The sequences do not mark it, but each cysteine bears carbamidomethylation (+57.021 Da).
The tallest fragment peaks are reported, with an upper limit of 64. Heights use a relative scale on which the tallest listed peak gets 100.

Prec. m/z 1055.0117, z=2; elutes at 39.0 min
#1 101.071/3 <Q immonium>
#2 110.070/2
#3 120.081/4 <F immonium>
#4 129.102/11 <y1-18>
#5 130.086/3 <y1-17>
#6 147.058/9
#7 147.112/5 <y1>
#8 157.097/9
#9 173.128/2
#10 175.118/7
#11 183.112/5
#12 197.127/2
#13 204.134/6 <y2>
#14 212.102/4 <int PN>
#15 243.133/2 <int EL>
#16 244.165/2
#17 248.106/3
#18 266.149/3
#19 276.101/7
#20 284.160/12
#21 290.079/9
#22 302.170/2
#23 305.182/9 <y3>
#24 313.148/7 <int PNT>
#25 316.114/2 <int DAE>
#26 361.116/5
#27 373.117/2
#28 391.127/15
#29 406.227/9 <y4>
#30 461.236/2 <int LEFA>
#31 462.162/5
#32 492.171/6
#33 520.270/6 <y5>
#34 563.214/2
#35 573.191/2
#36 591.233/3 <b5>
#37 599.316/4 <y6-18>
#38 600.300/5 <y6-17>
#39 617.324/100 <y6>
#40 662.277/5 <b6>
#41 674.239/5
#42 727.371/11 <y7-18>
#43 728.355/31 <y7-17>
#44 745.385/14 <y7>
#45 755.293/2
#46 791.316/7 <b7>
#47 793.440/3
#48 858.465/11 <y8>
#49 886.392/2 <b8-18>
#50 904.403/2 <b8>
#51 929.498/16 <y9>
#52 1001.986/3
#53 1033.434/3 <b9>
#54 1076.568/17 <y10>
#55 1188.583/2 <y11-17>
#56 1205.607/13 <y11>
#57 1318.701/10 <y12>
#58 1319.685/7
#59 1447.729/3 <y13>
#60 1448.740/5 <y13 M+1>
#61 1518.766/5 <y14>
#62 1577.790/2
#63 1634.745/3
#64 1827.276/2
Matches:
- (+43.01)-VTTMDAELEFAIQPNTTGK: 0.99
Mods: carbamylation on the N-terminus; Chemical formula: C90H145N23O33S; Monoisotopic mass: 2108.0096 Da; Share of listed intensity explained: 71%; Observed mass: 2108.009 Da; Stretches of unproven order: V1-D5

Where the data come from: Sample origin: Homo sapiens. Fragmented by HCD.